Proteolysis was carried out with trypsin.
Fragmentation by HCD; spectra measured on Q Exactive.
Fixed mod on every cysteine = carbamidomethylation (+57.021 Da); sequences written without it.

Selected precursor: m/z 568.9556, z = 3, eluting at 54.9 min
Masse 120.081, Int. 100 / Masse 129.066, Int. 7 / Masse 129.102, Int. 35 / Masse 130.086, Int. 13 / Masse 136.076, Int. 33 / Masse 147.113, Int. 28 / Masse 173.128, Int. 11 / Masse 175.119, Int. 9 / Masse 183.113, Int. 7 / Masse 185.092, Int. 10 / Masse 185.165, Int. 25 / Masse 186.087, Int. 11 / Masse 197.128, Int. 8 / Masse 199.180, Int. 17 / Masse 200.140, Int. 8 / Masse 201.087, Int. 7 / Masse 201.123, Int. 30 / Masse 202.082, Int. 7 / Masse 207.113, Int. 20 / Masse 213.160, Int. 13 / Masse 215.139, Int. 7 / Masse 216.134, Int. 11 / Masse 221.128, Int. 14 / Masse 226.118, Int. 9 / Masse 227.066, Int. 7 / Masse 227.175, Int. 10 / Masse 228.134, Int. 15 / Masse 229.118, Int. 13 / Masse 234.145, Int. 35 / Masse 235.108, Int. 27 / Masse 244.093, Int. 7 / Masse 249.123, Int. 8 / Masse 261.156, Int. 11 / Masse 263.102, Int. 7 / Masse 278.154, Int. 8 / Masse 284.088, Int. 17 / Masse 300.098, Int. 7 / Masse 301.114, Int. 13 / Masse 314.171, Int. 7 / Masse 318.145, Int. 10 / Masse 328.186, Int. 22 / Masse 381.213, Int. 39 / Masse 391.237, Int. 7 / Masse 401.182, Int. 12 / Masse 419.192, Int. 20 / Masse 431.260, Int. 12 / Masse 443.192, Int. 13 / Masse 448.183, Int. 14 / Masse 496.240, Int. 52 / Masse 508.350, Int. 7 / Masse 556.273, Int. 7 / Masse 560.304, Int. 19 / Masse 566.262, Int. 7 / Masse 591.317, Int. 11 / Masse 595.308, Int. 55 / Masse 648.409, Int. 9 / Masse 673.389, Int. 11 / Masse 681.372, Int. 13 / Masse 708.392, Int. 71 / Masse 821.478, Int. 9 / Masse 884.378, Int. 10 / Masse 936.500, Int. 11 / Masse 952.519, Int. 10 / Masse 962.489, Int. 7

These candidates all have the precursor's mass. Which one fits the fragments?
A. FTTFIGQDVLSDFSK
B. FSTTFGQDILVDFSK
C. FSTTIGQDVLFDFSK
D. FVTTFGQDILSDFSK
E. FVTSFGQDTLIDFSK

B
Matched ions (b and y): 5 for A, 10 for B, 5 for C, 4 for D and 4 for E.

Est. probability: 0.99
Labelled peaks: 120.081 immonium F; 708.392 y6; 595.308 y5; 496.240 y4; 381.213 y3; 234.145 y2; 129.102 y1-H2O; 201.123 DI-CO internal; 147.113 y1; 235.108 b2; 185.165 LV-CO internal; 328.186 LVD internal; 419.192 b4-H2O; 207.113 a2; 199.180 IL-CO internal; 448.183 FGQD internal; 221.128 TF-CO internal; 130.086 y1-NH3; 213.160 LV internal; 229.118 DI internal; 301.114 GQD internal; 936.500 y8; 216.134 y2-H2O; 186.087 GQ internal; 227.175 IL internal; 318.145 b3-H2O; 884.378 b8; 821.478 y7; 249.123 TF internal; 244.093 QD internal; 566.262 b5-H2O; 263.102 DF internal